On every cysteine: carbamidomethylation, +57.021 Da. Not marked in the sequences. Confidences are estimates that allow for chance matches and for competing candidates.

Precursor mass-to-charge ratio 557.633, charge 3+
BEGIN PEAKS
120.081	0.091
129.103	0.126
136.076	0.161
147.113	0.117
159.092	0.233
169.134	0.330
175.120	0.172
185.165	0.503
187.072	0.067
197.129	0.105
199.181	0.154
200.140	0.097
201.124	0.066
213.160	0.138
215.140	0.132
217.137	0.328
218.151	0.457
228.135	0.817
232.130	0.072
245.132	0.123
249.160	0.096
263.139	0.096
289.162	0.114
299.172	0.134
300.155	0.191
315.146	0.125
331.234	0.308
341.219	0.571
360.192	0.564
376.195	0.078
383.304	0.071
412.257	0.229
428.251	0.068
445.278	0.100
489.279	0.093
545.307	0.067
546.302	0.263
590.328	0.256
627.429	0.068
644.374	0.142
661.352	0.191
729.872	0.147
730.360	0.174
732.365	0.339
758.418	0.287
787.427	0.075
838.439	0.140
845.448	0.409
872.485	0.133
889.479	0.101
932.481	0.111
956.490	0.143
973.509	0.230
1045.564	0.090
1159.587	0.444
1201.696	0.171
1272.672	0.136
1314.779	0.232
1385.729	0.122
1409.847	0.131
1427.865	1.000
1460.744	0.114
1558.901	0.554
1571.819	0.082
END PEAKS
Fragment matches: 175.120 = y1 +R, 289.162 = y2 +N, 546.302 = y4 +KE, 732.365 = y6 +AD, 845.448 = y7 +I, 973.509 = y8 +Q, 1159.587 = y9 +W, 1272.672 = y10 +I, 729.872 = y12^2 +GE, 1571.819 = y13 +L, 213.160 = b2 +VL, 956.490 = y8-NH3, 185.165 = a2, 300.155 = int LGE, 428.251 = int IADK, 159.092 = immonium W
ID: VLGEIWQIADKENR (secure, 99%)
Chemical formula: C74H119N21O23
Matched intensity: 27%
Bonds covered: 10 of 13
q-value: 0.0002
Taxon: Sordaria macrospora
Neutral mass: 1669.877 Da

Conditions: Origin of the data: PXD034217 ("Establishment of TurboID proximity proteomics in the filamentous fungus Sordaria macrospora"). Taxon: Sordaria macrospora. Recorded for this sample: material: mycelium; medium: Sordaria Westergaard's medium with 50 nM biotin and 40 mg/L arginine; time: 4 days growth; treatment: biotin boost 10 µM, 30 min; extract: biotin affinity purification (Strep-Tactin). Proteins were subjected to digestion with trypsin. MS used: Q Exactive HF. Multiply charged fragments may be listed at their singly charged m/z, since the data were charge-deconvoluted.